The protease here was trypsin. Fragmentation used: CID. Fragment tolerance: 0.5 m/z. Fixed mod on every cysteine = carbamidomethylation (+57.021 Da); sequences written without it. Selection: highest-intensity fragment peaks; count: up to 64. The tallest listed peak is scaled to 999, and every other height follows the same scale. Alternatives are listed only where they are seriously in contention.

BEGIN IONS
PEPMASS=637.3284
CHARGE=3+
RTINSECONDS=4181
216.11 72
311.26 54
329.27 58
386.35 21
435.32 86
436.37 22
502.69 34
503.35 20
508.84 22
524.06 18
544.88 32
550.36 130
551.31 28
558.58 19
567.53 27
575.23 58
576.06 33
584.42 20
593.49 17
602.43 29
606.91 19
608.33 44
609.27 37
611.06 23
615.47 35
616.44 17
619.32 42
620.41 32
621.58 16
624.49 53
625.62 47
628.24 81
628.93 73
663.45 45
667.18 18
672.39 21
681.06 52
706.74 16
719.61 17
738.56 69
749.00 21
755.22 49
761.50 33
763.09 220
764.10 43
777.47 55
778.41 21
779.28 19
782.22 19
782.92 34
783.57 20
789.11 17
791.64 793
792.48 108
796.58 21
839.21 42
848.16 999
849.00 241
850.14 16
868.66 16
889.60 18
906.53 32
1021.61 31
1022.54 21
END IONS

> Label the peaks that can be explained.
848.16 (y14++) | 791.64 (y13++) | 763.09 (y12++) | 550.36 (y4) | 435.32 (y3) | 628.24 (b6-H2O) | 216.11 (b2) | 738.56 (b13++) | 329.27 (b3) | 777.47 (y6) | 311.26 (b3-H2O) | 681.06 (b12++) | 663.45 (y5) | 761.50 (b7) | 906.53 (y7) | 1021.61 (y8) | 551.31 (y4 13C) | 386.35 (b4) | 778.41 (y6 13C) | 1022.54 (y8 13C)

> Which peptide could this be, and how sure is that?
SKIGPYDKDENIDFLR - 0.99

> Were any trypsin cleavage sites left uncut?
It contains 2, located after K2 and K8.

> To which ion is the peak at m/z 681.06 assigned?
The identity of the m/z 681.06 peak is b12++: the first 12 residues (SKIGPYDKDENI), charge 2+.

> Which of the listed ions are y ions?
y3, y4, y5, y6, y7, y8, y12, y13 and y14.

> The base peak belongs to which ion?
Ion: y14++. m/z: 848.16. Corresponds to the last 14 residues (IGPYDKDENIDFLR), charge 2+.